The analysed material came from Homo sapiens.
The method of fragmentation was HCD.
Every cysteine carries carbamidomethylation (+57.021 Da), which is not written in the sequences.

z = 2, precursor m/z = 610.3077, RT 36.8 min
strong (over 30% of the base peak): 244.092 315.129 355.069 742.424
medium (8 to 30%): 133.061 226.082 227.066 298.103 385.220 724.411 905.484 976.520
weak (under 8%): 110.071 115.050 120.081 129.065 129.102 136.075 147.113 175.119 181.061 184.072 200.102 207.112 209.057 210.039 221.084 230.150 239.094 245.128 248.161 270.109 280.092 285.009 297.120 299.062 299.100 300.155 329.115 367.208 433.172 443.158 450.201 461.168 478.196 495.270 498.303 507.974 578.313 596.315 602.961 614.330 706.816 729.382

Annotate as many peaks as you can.
Imm-H = 110.071; Imm-F = 120.081; y1-H2O = 129.102; Imm-Y = 136.075; y1 = 147.113; QA internal = 200.102; b2-H2O = 226.082; b2-NH3 = 227.066; y2-H2O = 230.150; b2 = 244.092; PF internal = 245.128; y2 = 248.161; b3-H2O = 297.120; b3-NH3 = 298.103; b3 = 315.129; y3-H2O = 367.208; y3 = 385.220; a4 = 450.201; b4-NH3 = 461.168; b4 = 478.196; PFLH internal = 495.270; y4 = 498.303; PFLHT internal = 596.315; y6-H2O = 724.411; y6 = 742.424; y7 = 905.484; y8 = 976.520

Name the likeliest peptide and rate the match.
DQAYPFLHTK
Assignment confidence: very high

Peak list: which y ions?
y1, y2, y3, y4, y6, y7 and y8.

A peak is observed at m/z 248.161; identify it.
The ion y2 gives the peak at m/z 248.161; it corresponds to the last 2 residues (TK), charge 1+.

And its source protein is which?
Transferrin receptor protein 2 (TFR2, Q9UP52), residues 591 to 600.

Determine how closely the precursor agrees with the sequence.
The calculated m/z comes out at 610.3089, for an error of -2.0 ppm.